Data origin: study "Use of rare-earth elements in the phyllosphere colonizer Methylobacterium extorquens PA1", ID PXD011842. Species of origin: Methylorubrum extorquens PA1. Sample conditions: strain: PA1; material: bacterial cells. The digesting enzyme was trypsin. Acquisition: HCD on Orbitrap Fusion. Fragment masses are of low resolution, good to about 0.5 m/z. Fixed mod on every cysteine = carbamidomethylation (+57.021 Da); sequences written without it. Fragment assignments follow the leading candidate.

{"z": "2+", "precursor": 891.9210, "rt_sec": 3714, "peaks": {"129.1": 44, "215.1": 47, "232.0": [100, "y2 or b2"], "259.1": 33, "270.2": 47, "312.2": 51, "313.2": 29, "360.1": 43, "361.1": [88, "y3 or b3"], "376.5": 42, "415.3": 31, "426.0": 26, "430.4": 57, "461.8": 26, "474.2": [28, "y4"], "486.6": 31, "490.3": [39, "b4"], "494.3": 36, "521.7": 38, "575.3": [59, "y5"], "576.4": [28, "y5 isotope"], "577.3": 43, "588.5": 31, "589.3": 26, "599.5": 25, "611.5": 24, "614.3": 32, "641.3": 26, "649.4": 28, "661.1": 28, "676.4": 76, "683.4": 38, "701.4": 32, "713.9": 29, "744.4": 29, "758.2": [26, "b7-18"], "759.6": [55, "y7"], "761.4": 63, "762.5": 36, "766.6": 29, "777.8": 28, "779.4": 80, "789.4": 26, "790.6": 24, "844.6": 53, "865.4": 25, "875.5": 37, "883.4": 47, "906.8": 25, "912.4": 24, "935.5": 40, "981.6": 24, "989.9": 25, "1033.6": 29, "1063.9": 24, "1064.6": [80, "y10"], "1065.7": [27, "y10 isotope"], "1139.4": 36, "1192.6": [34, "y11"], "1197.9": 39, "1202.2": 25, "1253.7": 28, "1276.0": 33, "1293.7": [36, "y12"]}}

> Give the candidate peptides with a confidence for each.
ACEETQGTFALTIEGR (confident)

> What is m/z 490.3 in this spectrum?
m/z 490.3 is labelled b4, which refers to the first 4 residues (ACEE), charge 1+.

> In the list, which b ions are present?
b4.

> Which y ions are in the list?
y4, y5, y7, y10, y11 and y12.

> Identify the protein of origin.
Formate dehydrogenase subunit alpha (BK022_05315, A0A1S1P3A3), residues 182 to 197 (not unique: other genes encoding it, 1).